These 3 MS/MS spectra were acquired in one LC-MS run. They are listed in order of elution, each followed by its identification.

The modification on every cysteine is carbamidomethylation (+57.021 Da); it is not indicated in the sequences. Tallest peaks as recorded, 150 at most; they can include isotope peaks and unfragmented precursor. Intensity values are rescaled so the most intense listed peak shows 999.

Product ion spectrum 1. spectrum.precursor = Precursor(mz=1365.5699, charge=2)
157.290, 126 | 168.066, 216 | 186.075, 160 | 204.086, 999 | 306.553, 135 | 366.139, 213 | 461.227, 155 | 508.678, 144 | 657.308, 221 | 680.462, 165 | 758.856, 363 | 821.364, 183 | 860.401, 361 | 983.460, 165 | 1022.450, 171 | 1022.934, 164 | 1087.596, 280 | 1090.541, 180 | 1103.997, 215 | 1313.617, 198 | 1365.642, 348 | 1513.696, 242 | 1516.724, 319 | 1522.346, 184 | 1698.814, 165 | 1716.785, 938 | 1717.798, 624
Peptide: AEPPLN(HexNAc2Hex5)ASASDQGEK (90%)
Assignments: 204.086 HexNAc, 1716.785 Y1, 1717.798 Y1 iso1, 1513.696 Y0, 657.308 y13++, 168.066 HexNAc-2H2O, 366.139 HexHexNAc, 1313.617 y13, 821.364 y8, 186.075 HexNAc-H2O, 461.227 y4

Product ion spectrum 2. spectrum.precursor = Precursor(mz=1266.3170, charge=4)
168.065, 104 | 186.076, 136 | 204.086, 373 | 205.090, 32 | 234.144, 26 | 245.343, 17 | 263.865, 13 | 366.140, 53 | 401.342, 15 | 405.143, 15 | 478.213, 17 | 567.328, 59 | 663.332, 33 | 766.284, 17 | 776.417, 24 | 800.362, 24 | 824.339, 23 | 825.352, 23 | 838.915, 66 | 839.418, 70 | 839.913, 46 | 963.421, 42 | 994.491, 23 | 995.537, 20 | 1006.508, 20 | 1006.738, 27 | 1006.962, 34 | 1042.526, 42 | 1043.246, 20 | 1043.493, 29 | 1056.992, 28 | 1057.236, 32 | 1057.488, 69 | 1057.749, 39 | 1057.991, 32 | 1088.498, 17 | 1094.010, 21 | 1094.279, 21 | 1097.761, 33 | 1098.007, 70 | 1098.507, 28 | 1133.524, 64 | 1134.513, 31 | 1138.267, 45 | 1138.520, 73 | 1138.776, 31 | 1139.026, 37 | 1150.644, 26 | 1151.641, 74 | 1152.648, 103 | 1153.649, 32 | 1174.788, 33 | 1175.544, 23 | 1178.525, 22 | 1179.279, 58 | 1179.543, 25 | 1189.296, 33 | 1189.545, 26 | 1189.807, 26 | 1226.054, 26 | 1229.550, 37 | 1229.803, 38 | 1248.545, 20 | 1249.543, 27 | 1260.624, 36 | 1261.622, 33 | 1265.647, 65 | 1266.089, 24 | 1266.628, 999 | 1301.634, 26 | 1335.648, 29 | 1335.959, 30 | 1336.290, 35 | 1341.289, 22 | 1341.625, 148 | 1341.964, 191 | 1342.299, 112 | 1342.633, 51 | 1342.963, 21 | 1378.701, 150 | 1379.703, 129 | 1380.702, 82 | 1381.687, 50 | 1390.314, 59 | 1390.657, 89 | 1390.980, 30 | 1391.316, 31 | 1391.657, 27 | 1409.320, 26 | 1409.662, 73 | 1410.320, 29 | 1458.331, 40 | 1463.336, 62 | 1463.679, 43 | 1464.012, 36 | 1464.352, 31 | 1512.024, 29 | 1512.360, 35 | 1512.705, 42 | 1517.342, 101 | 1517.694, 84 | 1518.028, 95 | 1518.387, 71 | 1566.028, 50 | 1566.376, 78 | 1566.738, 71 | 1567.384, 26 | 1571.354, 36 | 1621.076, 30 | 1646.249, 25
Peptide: VVRPDSELGERPPEDNQSFQYDHEAFLGKEDSK plus an N-glycan near 1241 Da; its composition is open, taking the precursor as the M+2 isotope peak (90%)
Assignments: 204.086 HexNAc, 186.076 HexNAc-H2O, 168.065 HexNAc-2H2O, 839.418 b15++ iso1, 1057.488 Y2++++ iso2, 838.915 b15++, 567.328 b5, 366.140 HexHexNAc, 839.913 b15++ iso2, 1260.624 y11, 1261.622 y11 iso1, 663.332 y6, 205.090 HexNAc iso1, 1057.236 Y2++++ iso1, 1056.992 Y2++++, 234.144 y2, 776.417 y7, 994.491 b18-H2O++, 1178.525 Y5++++, 1341.289 Y1+++, 478.213 y4

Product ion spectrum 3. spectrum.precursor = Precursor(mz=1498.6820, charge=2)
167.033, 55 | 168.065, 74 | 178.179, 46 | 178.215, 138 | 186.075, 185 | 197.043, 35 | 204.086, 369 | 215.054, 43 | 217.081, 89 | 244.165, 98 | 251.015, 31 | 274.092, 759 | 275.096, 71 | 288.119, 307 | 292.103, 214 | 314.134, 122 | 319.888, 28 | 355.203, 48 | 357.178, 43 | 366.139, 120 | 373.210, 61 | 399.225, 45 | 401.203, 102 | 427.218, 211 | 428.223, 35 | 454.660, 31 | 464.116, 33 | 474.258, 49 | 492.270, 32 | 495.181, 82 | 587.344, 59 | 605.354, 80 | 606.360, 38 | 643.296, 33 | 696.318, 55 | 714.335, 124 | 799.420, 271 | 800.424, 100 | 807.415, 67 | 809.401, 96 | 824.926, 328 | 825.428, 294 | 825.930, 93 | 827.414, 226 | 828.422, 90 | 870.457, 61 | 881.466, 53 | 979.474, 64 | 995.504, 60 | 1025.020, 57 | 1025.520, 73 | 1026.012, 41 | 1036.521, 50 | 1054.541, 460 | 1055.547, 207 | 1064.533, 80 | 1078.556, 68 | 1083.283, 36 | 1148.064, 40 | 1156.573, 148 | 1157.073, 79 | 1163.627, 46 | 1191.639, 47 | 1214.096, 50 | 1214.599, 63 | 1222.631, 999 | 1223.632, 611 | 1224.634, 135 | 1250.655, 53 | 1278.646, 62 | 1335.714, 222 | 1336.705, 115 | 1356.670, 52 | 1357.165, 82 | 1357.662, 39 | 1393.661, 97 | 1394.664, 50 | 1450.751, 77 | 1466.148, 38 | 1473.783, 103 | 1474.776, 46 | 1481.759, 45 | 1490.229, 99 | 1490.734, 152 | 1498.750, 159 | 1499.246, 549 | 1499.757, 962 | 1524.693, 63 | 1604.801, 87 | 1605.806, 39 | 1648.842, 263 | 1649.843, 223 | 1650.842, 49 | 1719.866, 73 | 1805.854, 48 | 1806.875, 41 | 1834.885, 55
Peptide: SEALPTDLPAPSAPDLTEPK, carrying O-linked sugar of composition HexNAc1Hex1NeuAc2 (+947.323 Da) at an undetermined site (90%)
Assignments: 1222.631 y12, 274.092 NeuAc-H2O, 1223.632 y12 iso1, 1054.541 y10, 204.086 HexNAc, 824.926 y16++, 288.119 b3, 825.428 y16++ iso1, 799.420 y7, 1648.842 y16, 827.414 b8, 1649.843 y16 iso1, 1335.714 y13, 292.103 NeuAc, 427.218 internal LPTD, 1055.547 y10 iso1, 186.075 HexNAc-H2O, 1224.634 y12 iso2, 714.335 b7, 314.134 internal PTD, 366.139 HexHexNAc, 401.203 b4, 800.424 y7 iso1, 244.165 y2, 809.401 b8-H2O, 825.930 y16++ iso2, 828.422 b8 iso1, 217.081 b2, 1450.751 y14, 168.065 HexNAc-2H2O, 1025.520 Y0++ iso1, 275.096 NeuAc-H2O iso1, 373.210 y3, 870.457 y8, 995.504 b10, 587.344 y5, 1025.020 Y0++, 696.318 b7-H2O, 881.466 y17++, 1650.842 y16 iso2, 474.258 y4, 1026.012 Y0++ iso2, 428.223 internal LPTD iso1

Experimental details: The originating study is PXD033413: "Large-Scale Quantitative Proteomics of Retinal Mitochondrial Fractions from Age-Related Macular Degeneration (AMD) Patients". Sampled organism(s): Homo sapiens. Enzymatic digestion was performed using trypsin. Spectra from Orbitrap Fusion Lumos.